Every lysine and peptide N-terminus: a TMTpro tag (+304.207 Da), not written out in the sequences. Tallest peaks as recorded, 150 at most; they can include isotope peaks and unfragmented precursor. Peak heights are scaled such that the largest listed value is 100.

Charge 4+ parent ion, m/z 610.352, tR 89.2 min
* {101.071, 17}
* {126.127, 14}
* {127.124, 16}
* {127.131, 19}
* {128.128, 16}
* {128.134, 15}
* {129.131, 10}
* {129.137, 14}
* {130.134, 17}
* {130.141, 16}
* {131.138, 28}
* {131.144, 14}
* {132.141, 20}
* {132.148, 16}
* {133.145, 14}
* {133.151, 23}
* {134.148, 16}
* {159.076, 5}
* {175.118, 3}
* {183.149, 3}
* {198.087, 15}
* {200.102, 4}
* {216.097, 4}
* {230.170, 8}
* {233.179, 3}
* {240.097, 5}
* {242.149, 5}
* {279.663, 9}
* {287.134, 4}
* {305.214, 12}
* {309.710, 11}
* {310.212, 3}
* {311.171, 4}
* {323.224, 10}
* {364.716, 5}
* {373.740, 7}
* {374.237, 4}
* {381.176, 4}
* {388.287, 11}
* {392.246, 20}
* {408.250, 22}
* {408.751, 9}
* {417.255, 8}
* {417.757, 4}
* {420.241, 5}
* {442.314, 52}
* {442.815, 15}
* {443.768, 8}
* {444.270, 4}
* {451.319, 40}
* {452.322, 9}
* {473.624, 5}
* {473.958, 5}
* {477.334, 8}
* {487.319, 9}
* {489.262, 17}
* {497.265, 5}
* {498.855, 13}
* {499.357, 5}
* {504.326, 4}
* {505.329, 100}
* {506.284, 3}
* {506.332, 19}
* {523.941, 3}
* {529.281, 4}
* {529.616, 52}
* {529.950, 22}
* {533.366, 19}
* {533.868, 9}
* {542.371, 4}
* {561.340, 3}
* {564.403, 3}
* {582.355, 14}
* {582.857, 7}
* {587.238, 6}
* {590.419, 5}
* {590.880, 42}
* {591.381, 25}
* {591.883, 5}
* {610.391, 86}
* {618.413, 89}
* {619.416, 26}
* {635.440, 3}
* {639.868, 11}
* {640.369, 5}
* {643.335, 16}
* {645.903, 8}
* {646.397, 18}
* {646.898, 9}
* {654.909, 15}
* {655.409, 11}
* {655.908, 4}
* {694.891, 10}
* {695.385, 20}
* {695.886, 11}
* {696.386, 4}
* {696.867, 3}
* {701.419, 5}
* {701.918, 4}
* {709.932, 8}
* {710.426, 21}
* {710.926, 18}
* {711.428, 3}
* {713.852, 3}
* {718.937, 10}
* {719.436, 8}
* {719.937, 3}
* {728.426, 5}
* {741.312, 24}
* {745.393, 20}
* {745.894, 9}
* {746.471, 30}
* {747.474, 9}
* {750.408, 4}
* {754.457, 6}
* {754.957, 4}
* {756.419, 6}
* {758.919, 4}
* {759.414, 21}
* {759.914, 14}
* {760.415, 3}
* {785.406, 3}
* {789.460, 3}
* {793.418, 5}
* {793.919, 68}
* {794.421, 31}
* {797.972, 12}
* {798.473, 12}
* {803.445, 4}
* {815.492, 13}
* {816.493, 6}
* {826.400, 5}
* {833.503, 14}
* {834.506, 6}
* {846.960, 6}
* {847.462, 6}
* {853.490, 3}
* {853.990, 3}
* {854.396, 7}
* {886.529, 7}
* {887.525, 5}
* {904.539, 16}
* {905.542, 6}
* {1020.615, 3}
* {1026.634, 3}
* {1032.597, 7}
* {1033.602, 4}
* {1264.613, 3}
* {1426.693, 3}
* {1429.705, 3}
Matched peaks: 451.319: y1, 442.314: y2++, 498.855: y3++, 582.355: y4++, 639.868: y5++, 803.445: y8++, 846.960: y9++, 392.246: b1, 505.329: b2, 618.413: b3, 746.471: b4, 833.503: b5, 904.539: b6, 1032.597: b7, 533.366: y4-H3PO4++, 590.880: y5-H3PO4++, 654.909: y6-H3PO4++, 694.891: y6-H2O++, 695.385: y6-NH3++, 718.937: y7-H3PO4++, 758.919: y7-H2O++, 759.414: y7-NH3++, 754.457: y8-H3PO4++, 797.972: y9-H3PO4++, 487.319: b2-H2O, 815.492: b5-H2O, 886.529: b6-H2O, 477.334: a2, 590.419: a3, 159.076: int. SA, 198.087: int. QS-H2O, 200.102: int. AQ, 216.097: int. QS, 242.149: int. IQ, 287.134: int. QSA, 101.071: Q immonium, 305.214: cleaved tag, 126.127: reporter, 127.124: reporter, 127.131: reporter, 128.128: reporter, 128.134: reporter, 129.131: reporter, 129.137: reporter, 130.134: reporter, 130.141: reporter, 131.138: reporter, 131.144: reporter, 132.141: reporter, 132.148: reporter, 133.145: reporter, 133.151: reporter, 134.148: reporter, 442.815: y2++ isotope, 452.322: y1 isotope, 499.357: y3++ isotope, 506.332: b2 isotope, 533.868: y4-H3PO4++ isotope, 582.857: y4++ isotope, 591.381: y5-H3PO4++ isotope, 591.883: y5-H3PO4++ 2nd isotope, 619.416: b3 isotope, 640.369: y5++ isotope, 655.409: y6-H3PO4++ isotope, 655.908: y6-H3PO4++ 2nd isotope, 695.886: y6-NH3++ isotope, 696.386: y6-NH3++ 2nd isotope, 719.436: y7-H3PO4++ isotope, 719.937: y7-H3PO4++ 2nd isotope, 747.474: b4 isotope, 754.957: y8-H3PO4++ isotope, 759.914: y7-NH3++ isotope, 760.415: y7-NH3++ 2nd isotope, 798.473: y9-H3PO4++ isotope, 816.493: b5-H2O isotope, 834.506: b5 isotope, 847.462: y9++ isotope, 887.525: b6-H2O isotope, 905.542: b6 isotope, 1033.602: b7 isotope
Best candidate: SIIQSAQQDS[Phospho]IKK
Confidence: secure, 99%
Not ruled out: none close
Formula: C85[13C]21H184N21[15N]6O34P
Calculated mass: 2437.3763 Da
Bonds covered: 12 of 12
Precursor neutral mass: 2437.379 Da
Stretches of unproven order: none

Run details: Sample conditions: fraction: 1. Proteolysis: trypsin. Frag. method: HCD.